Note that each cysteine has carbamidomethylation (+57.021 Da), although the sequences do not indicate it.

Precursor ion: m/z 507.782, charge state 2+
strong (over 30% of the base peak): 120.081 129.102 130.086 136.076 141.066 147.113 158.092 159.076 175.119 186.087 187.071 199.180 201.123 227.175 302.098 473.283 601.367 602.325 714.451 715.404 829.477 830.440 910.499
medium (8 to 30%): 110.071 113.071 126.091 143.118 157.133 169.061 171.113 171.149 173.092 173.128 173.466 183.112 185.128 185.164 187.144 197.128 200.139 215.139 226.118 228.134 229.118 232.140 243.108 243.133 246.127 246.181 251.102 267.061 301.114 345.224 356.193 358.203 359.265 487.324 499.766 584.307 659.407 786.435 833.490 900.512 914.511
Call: NADLNQLVK, 99%
Formula: C43H75N13O15
Calculated mass: 1013.5506 Da
Explained intensity: 30%
Cleavages seen: 8 of 8
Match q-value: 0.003
Marked peaks:
129.10	y1-H2O
130.09	y1-NH3
147.11	y1
158.09	a2
169.06	b2-NH3
186.09	b2
246.18	y2
301.11	b3
356.19	internal-LNQ
359.27	y3
487.32	y4
601.37	y5
714.45	y6
829.48	y7
900.51	y8

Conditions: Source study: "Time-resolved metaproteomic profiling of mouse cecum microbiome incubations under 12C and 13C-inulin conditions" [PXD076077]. Proteins were proteolysed with trypsin. Instrument and fragmentation method: Orbitrap Fusion, HCD.